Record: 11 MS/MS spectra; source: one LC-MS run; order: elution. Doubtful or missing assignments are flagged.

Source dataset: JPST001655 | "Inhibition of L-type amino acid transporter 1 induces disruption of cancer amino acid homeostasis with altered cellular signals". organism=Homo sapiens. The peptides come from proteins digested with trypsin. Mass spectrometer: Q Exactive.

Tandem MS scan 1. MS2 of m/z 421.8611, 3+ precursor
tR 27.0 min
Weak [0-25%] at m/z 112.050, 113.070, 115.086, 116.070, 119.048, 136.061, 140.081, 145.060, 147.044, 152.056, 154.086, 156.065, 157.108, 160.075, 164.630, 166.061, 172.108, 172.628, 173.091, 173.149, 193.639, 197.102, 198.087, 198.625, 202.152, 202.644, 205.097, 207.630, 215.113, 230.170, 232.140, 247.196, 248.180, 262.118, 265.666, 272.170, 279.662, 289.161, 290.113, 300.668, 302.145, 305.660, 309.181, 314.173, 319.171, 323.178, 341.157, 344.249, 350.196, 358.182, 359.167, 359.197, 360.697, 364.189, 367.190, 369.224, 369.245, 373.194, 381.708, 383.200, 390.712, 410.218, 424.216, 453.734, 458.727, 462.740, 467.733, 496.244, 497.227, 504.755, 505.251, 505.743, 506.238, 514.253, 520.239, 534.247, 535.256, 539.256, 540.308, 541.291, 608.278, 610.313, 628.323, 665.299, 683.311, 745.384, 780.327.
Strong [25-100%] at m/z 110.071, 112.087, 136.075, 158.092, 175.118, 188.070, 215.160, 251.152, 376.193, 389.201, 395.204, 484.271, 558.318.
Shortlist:
1) (tmt)-RDGS(ph)YGSGR [0.99]
Calculated monoisotopic mass: 1262.5608 Da
What each peak is: 175.118 -> y1 | 232.140 -> y2 | 319.171 -> y3 | 376.193 -> y4 | 539.256 -> y5 | 193.639 -> b1^2 | 251.152 -> b2^2 | 558.318 -> b3 | 279.662 -> b3^2 | 157.108 -> y1-18 | 158.092 -> y1-17 | 215.113 -> y2-17 | 302.145 -> y3-17 | 358.182 -> y4-18 | 359.167 -> y4-17 | 608.278 -> y6-98 | 665.299 -> y7-98 | 780.327 -> y8-98 | 484.271 -> b2-17 | 540.308 -> b3-18 | 541.291 -> b3-17 | 314.173 -> b4-98^2 | 424.216 -> b6-98^2 | 467.733 -> b7-98^2 | 496.244 -> b8-98^2 | 389.201 -> precursor-98^3 | 145.060 -> internal GS | 112.087 -> R-17 immonium | 136.075 -> Y immonium | 230.170 -> cleaved tag

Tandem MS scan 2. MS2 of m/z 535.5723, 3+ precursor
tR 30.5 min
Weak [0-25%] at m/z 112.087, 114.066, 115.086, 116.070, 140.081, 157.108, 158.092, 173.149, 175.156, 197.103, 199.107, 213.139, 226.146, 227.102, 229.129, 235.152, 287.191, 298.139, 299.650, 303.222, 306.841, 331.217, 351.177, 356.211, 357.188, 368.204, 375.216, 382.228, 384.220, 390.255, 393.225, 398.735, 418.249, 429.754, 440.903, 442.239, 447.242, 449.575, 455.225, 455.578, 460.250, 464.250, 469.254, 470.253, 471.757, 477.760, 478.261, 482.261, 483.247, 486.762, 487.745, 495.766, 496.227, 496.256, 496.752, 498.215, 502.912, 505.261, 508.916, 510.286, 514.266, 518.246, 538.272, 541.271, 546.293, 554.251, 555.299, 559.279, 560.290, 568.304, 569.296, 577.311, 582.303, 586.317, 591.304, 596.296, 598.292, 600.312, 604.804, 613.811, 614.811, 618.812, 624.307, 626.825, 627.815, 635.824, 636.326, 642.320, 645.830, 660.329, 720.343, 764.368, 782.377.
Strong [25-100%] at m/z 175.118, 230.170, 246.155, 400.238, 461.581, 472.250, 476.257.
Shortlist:
1) (tmt)-TS(ph)PGGRTS(ph)PEAR [0.75]
2) (tmt)-TS(ph)PGGRT(ph)SPEAR [0.25]
What each peak is for the first candidate: 175.118 -> y1 | 246.155 -> y2 | 472.250 -> y4 | 554.251 -> y10^2 | 331.217 -> b1 | 498.215 -> b2 | 157.108 -> y1-18 | 158.092 -> y1-17 | 229.129 -> y2-17 | 357.188 -> y3-18 | 455.225 -> y4-17 | 541.271 -> y5-98 | 642.320 -> y6-98 | 505.261 -> y10-98^2 | 400.238 -> b2-98 | 384.220 -> b6-98^2 | 518.246 -> b8-98^2 | 303.222 -> a1 | 502.912 -> precursor-98^3 | 298.139 -> internal PEA | 368.204 -> internal PGGR | 112.087 -> R-17 immonium | 230.170 -> cleaved tag

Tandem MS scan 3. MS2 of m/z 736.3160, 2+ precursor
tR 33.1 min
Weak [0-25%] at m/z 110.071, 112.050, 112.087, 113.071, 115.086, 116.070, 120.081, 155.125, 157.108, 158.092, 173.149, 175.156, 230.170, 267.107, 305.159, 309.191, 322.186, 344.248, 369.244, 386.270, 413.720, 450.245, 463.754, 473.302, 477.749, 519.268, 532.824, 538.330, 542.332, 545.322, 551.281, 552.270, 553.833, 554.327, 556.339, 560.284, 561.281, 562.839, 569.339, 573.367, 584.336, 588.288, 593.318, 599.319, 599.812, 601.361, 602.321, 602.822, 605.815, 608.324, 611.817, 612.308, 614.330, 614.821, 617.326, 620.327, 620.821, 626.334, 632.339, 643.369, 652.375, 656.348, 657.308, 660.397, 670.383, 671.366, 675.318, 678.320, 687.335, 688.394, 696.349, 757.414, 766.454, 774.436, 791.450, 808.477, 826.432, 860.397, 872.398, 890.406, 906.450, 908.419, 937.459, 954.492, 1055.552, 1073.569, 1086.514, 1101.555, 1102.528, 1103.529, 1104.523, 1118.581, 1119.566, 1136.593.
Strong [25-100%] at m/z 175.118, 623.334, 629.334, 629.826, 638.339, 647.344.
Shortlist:
1) (tmt)-RSQSS(ph)S(ph)QFR [0.90]
Calculated monoisotopic mass: 1470.6221 Da
What each peak is: 175.118 -> y1 | 322.186 -> y2 | 450.245 -> y3 | 386.270 -> b1 | 473.302 -> b2 | 601.361 -> b3 | 688.394 -> b4 | 157.108 -> y1-18 | 158.092 -> y1-17 | 305.159 -> y2-17 | 519.268 -> y4-98 | 584.336 -> b3-17 | 670.383 -> b4-18 | 671.366 -> b4-17 | 757.414 -> b5-98 | 573.367 -> a3 | 660.397 -> a4 | 112.087 -> R-17 immonium | 120.081 -> F immonium | 230.170 -> cleaved tag

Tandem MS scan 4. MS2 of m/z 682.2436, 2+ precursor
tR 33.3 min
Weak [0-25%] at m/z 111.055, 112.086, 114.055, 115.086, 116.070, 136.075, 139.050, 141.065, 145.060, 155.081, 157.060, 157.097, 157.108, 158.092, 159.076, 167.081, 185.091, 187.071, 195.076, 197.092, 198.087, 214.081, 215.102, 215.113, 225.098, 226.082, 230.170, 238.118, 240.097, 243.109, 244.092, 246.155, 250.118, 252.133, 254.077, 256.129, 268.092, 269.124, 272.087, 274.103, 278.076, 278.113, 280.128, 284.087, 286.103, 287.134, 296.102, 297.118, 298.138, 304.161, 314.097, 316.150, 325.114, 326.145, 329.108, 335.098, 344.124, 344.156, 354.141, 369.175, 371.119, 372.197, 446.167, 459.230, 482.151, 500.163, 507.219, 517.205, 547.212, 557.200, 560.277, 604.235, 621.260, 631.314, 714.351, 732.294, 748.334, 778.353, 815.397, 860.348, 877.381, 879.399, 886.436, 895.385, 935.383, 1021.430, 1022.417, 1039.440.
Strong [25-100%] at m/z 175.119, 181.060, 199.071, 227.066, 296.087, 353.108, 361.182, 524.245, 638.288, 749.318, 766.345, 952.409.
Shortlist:
1) (ac)-S(ph)DSGEQNYGER [0.90]
2) (ac)-SDS(ph)GEQNYGER [0.05]
Calculated monoisotopic mass: 1362.4725 Da
What each peak is for the first candidate: 175.119 -> y1 | 304.161 -> y2 | 361.182 -> y3 | 524.245 -> y4 | 638.288 -> y5 | 766.345 -> y6 | 895.385 -> y7 | 952.409 -> y8 | 1039.440 -> y9 | 157.108 -> y1-18 | 158.092 -> y1-17 | 287.134 -> y2-17 | 344.156 -> y3-17 | 507.219 -> y4-17 | 621.260 -> y5-17 | 748.334 -> y6-18 | 749.318 -> y6-17 | 877.381 -> y7-18 | 935.383 -> y8-17 | 1021.430 -> y9-18 | 1022.417 -> y9-17 | 227.066 -> b2-98 | 314.097 -> b3-98 | 371.119 -> b4-98 | 500.163 -> b5-98 | 145.060 -> internal SG | 159.076 -> internal GE-28 | 187.071 -> internal GE | 215.113 -> internal QN-28 | 243.109 -> internal QN | 250.118 -> internal NY-28 | 274.103 -> internal SGE | 278.113 -> internal NY | 112.086 -> R-17 immonium | 136.075 -> Y immonium

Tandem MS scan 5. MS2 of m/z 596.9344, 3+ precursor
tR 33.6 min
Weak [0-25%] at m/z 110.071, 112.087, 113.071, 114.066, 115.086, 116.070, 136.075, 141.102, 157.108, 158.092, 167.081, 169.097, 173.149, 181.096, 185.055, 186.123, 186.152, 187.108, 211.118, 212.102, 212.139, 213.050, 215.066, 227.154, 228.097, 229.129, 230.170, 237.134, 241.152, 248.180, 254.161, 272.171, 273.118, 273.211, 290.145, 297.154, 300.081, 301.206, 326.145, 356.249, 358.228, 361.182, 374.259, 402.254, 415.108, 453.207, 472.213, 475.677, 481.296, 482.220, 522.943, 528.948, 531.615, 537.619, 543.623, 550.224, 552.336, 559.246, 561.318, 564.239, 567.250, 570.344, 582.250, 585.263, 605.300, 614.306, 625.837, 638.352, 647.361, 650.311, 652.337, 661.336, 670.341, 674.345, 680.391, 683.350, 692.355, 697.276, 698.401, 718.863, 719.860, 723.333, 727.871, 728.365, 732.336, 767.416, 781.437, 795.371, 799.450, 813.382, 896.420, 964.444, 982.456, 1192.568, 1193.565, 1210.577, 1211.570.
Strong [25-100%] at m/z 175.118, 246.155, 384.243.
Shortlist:
1) (tmt)-AT(ph)PAQTPRS(ph)EDAR [0.60]
2) (tmt)-AT(ph)PAQT(ph)PRSEDAR [0.35]
What each peak is for the first candidate: 175.118 -> y1 | 246.155 -> y2 | 361.182 -> y3 | 181.096 -> y3^2 | 301.206 -> b1 | 482.220 -> b2 | 650.311 -> b4 | 157.108 -> y1-18 | 158.092 -> y1-17 | 229.129 -> y2-17 | 472.213 -> y4-18 | 559.246 -> y5-98 | 605.300 -> y11-98^2 | 384.243 -> b2-98 | 481.296 -> b3-98 | 552.336 -> b4-98 | 680.391 -> b5-98 | 781.437 -> b6-98 | 723.333 -> b11-98^2 | 273.211 -> a1 | 141.102 -> internal PA-28 | 169.097 -> internal PA | 254.161 -> internal PR | 297.154 -> internal PAQ | 112.087 -> R-17 immonium | 230.170 -> cleaved tag

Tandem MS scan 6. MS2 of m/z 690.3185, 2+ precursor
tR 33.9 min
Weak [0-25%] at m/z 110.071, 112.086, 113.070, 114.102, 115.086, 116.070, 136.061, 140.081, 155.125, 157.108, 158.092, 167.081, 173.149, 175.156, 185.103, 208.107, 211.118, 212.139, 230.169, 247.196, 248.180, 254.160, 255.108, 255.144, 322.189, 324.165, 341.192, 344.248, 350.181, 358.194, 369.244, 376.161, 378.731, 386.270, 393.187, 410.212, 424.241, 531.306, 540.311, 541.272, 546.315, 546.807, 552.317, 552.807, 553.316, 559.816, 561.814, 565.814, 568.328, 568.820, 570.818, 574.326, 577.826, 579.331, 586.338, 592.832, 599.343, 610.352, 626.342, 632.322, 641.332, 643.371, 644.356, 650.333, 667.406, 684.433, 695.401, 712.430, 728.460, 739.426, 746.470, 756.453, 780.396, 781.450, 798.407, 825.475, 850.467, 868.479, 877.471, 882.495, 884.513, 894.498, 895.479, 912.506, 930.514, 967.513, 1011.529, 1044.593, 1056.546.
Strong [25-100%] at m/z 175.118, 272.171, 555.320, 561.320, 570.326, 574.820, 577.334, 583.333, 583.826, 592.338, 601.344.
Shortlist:
1) (tmt)-RS(ph)TSLSS(ph)PR [0.35]
2) (tmt)-RSTS(ph)LSS(ph)PR [0.35]
3) (tmt)-RST(ph)SLSS(ph)PR [0.20]
What each peak is for the first candidate: 175.118 -> y1 | 272.171 -> y2 | 386.270 -> b1 | 157.108 -> y1-18 | 158.092 -> y1-17 | 254.160 -> y2-18 | 255.144 -> y2-17 | 341.192 -> y3-98 | 643.371 -> b4-98 | 322.189 -> b4-98^2 | 756.453 -> b5-98 | 378.731 -> b5-98^2 | 641.332 -> precursor-98^2 | 112.086 -> R-17 immonium | 230.169 -> cleaved tag

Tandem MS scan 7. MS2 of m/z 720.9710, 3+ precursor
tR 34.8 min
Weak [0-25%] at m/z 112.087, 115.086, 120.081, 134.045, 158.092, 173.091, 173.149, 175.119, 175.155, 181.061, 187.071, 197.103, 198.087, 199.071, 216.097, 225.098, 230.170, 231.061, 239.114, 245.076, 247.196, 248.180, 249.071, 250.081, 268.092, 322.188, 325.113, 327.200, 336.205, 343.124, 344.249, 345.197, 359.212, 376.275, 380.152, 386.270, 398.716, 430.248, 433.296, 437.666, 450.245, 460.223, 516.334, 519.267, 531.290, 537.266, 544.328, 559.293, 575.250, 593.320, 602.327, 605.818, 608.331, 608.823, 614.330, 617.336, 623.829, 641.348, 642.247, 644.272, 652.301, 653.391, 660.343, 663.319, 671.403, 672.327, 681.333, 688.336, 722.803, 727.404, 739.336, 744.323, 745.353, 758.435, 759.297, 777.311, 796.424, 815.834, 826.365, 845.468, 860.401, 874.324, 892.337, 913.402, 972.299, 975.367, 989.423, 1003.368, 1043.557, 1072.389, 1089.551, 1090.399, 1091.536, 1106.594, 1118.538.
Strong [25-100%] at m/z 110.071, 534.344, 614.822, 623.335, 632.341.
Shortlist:
1) (tmt)-DDDS(ph)DDESQSSHTGK(tmt) [0.98]
Calculated monoisotopic mass: 2159.8898 Da
What each peak is: 376.275 -> y1 | 433.296 -> y2 | 534.344 -> y3 | 671.403 -> y4 | 336.205 -> y4^2 | 758.435 -> y5 | 845.468 -> y6 | 345.197 -> b1 | 460.223 -> b2 | 575.250 -> b3 | 972.299 -> b6 | 516.334 -> y3-18 | 653.391 -> y4-18 | 327.200 -> y4-18^2 | 644.272 -> b4-98 | 759.297 -> b5-98 | 874.324 -> b6-98 | 1003.368 -> b7-98 | 1090.399 -> b8-98 | 110.071 -> H immonium | 230.170 -> cleaved tag

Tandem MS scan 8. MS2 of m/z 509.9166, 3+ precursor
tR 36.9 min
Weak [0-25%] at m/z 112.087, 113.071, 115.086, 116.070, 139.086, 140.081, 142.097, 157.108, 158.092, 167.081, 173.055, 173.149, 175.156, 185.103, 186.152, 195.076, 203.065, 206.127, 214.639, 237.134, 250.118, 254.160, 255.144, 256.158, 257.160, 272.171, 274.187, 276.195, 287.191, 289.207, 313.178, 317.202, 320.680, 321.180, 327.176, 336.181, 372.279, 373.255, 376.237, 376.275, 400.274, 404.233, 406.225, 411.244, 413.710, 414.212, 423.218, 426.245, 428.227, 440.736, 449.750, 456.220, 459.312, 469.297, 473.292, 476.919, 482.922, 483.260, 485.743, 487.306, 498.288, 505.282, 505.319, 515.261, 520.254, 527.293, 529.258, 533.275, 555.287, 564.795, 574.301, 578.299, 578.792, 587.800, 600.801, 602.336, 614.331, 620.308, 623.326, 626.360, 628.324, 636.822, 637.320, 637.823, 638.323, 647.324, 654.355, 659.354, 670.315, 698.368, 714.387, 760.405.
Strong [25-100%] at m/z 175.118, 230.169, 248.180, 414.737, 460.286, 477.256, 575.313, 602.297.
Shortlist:
1) (tmt)-SSES(ph)PRDSVVR [0.99]
Calculated monoisotopic mass: 1526.7293 Da
What each peak is: 175.118 -> y1 | 274.187 -> y2 | 373.255 -> y3 | 460.286 -> y4 | 575.313 -> y5 | 414.737 -> y7^2 | 317.202 -> b1 | 404.233 -> b2 | 533.275 -> b3 | 157.108 -> y1-18 | 158.092 -> y1-17 | 257.160 -> y2-17 | 714.387 -> y6-17 | 406.225 -> y7-17^2 | 515.261 -> b3-18 | 602.297 -> b4-98 | 428.227 -> b6-98^2 | 485.743 -> b7-98^2 | 529.258 -> b8-98^2 | 578.792 -> b9-98^2 | 628.324 -> b10-98^2 | 289.207 -> a1 | 376.237 -> a2 | 505.282 -> a3 | 477.256 -> precursor-98^3 | 203.065 -> internal DS | 254.160 -> internal PR | 456.220 -> internal PRDS | 555.287 -> internal PRDSV | 654.355 -> internal PRDSVV | 112.087 -> R-17 immonium | 230.169 -> cleaved tag

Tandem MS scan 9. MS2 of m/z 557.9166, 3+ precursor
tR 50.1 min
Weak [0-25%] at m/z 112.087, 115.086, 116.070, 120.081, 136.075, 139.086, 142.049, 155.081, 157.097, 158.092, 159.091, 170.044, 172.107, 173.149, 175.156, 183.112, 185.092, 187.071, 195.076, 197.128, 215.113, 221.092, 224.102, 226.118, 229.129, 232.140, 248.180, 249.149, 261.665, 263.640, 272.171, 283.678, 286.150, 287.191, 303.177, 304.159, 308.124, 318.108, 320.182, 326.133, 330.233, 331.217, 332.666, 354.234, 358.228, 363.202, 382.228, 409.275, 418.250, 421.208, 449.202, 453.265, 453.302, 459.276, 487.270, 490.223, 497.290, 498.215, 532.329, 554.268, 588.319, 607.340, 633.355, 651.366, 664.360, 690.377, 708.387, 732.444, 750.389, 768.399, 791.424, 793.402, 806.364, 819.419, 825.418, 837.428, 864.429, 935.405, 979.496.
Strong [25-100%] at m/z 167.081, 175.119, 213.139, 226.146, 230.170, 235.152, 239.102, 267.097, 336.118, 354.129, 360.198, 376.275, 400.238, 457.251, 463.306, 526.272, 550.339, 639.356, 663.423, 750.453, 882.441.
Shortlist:
1) (tmt)-TS(ph)PPGGELS(ph)PGAGR [0.98]
Calculated monoisotopic mass: 1670.7269 Da
What each peak is: 175.119 -> y1 | 232.140 -> y2 | 303.177 -> y3 | 360.198 -> y4 | 457.251 -> y5 | 229.129 -> y5^2 | 331.217 -> b1 | 498.215 -> b2 | 806.364 -> b6 | 935.405 -> b7 | 158.092 -> y1-17 | 215.113 -> y2-17 | 286.150 -> y3-17 | 526.272 -> y6-98 | 263.640 -> y6-98^2 | 639.356 -> y7-98 | 320.182 -> y7-98^2 | 768.399 -> y8-98 | 825.418 -> y9-98 | 882.441 -> y10-98 | 979.496 -> y11-98 | 400.238 -> b2-98 | 497.290 -> b3-98 | 651.366 -> b5-98 | 708.387 -> b6-98 | 837.428 -> b7-98 | 226.118 -> internal PGA | 112.087 -> R-17 immonium | 230.170 -> cleaved tag

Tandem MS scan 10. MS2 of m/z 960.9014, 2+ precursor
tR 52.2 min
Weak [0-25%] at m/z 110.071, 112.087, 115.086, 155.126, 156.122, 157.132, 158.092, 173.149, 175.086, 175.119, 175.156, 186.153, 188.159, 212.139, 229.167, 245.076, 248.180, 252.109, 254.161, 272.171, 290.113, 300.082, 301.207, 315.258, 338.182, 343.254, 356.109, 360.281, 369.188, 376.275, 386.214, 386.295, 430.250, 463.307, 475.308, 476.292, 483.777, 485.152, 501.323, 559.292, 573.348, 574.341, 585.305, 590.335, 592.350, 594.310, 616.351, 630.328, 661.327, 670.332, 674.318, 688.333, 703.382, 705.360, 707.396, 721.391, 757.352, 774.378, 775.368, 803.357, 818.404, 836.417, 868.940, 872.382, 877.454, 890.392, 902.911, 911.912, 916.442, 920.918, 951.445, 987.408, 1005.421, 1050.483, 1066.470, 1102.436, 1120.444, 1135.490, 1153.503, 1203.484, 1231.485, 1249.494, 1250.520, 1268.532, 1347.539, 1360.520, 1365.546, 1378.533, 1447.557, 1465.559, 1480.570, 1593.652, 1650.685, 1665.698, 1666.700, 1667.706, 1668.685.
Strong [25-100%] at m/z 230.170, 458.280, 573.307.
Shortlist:
1) (tmt)-LDDDS(ph)DDDEESK(tmt) [0.99]
Calculated monoisotopic mass: 1919.7927 Da
What each peak is: 376.275 -> y1 | 463.307 -> y2 | 592.350 -> y3 | 721.391 -> y4 | 836.417 -> y5 | 951.445 -> y6 | 1066.470 -> y7 | 343.254 -> b1 | 458.280 -> b2 | 573.307 -> b3 | 688.333 -> b4 | 574.341 -> y3-18 | 703.382 -> y4-18 | 818.404 -> y5-18 | 1135.490 -> y8-98 | 1250.520 -> y9-98 | 1365.546 -> y10-98 | 1480.570 -> y11-98 | 757.352 -> b5-98 | 872.382 -> b6-98 | 987.408 -> b7-98 | 1102.436 -> b8-98 | 1231.485 -> b9-98 | 1360.520 -> b10-98 | 1447.557 -> b11-98 | 315.258 -> a1 | 911.912 -> precursor-98^2 | 245.076 -> internal DE | 230.170 -> cleaved tag

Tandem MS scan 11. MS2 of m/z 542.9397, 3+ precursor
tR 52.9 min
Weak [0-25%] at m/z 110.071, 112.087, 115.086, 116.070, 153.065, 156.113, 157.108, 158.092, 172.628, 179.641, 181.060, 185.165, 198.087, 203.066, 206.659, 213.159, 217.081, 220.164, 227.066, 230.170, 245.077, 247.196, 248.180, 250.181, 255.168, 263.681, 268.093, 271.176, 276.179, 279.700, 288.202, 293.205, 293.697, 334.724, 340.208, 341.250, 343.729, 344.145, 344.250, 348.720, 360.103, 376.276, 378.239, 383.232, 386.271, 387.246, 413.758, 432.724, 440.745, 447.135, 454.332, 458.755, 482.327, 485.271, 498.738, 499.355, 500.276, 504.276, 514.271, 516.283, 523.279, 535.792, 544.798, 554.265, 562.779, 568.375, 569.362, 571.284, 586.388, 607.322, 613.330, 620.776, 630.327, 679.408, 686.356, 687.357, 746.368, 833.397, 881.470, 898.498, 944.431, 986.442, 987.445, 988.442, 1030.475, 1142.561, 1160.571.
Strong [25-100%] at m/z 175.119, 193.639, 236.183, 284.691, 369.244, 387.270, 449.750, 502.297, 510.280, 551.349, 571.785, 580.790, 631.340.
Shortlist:
1) (tmt)-RLS(ph)QSDEDVIR [0.99]
Calculated monoisotopic mass: 1625.7977 Da
What each peak is: 175.119 -> y1 | 288.202 -> y2 | 387.270 -> y3 | 502.297 -> y4 | 631.340 -> y5 | 746.368 -> y6 | 833.397 -> y7 | 386.271 -> b1 | 193.639 -> b1^2 | 499.355 -> b2 | 250.181 -> b2^2 | 498.738 -> b6^2 | 620.776 -> b8^2 | 157.108 -> y1-18 | 158.092 -> y1-17 | 271.176 -> y2-17 | 485.271 -> y4-17 | 613.330 -> y5-18 | 944.431 -> y8-17 | 1030.475 -> y9-98 | 482.327 -> b2-17 | 568.375 -> b3-98 | 284.691 -> b3-98^2 | 348.720 -> b4-98^2 | 898.498 -> b6-98 | 449.750 -> b6-98^2 | 514.271 -> b7-98^2 | 1142.561 -> b8-98 | 571.785 -> b8-98^2 | 510.280 -> precursor-98^3 | 185.165 -> internal VI-28 | 203.066 -> internal SD | 213.159 -> internal VI | 217.081 -> internal DE-28 | 227.066 -> internal DE-18 | 245.077 -> internal DE | 344.145 -> internal EDV | 360.103 -> internal DED | 447.135 -> internal SDED | 112.087 -> R-17 immonium | 230.170 -> cleaved tag